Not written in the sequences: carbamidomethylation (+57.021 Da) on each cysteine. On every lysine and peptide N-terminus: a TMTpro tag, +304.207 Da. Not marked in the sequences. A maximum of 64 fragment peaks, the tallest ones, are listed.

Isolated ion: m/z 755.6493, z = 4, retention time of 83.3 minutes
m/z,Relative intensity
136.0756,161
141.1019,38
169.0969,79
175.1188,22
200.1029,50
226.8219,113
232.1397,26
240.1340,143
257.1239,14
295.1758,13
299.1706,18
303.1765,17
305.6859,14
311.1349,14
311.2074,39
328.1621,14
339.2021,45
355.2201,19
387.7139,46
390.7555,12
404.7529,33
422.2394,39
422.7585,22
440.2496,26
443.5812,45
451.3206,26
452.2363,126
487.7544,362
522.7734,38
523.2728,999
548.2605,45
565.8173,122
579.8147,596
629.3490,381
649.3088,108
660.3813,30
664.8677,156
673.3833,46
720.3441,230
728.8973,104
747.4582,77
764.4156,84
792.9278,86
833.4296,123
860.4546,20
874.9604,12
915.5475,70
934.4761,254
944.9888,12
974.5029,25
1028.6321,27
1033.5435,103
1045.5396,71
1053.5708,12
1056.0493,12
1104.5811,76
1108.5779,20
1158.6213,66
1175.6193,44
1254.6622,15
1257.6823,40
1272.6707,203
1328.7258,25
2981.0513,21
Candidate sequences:
#1 FHANEAAIVAQAGYPAAVTIATNMAGR: 99%
Modified residues: only the fixed ones
Chemical formula: C127[13C]7H212N36[15N]2O39S
Calculated mass: 3018.5670 Da
Precursor mass error: +0.4 ppm
Explained intensity: 85%
Backbone bonds with an ion: 24 of 26
Precursor neutral mass: 3018.568 Da
Stretches of unproven order: F1-H2, N23-M24
Assignments: Imm-Y = 136.0756, int. PA-CO = 141.1019, int. PA = 169.0969, y1 = 175.1188, int. AQ = 200.1029, y2 = 232.1397, int. PAA = 240.1340, int. QAG = 257.1239, b2++ = 295.1758, int. VAQ = 299.1706, y3 = 303.1765, int. AQAG = 328.1621, int. PAAV = 339.2021, b4++ = 387.7139, int. PAAVT = 440.2496, b5++ = 452.2363, b6++ = 487.7544, b7++ = 523.2728, y5 = 548.2605, b8++ = 579.8147, b9++ = 629.3490, y6 = 649.3088, b3 = 660.3813, b10++ = 664.8677, y7 = 720.3441, b11++ = 728.8973, b12++ = 764.4156, b13++ = 792.9278, y8 = 833.4296, y9 = 934.4761, b6 = 974.5029, y10 = 1033.5435, b7 = 1045.5396, y11 = 1104.5811, b8 = 1158.6213, y12 = 1175.6193, y13-H2O = 1254.6622, b9 = 1257.6823, y13 = 1272.6707, b10 = 1328.7258

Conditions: The proteins were cleaved with trypsin. MS used: Orbitrap Fusion Lumos.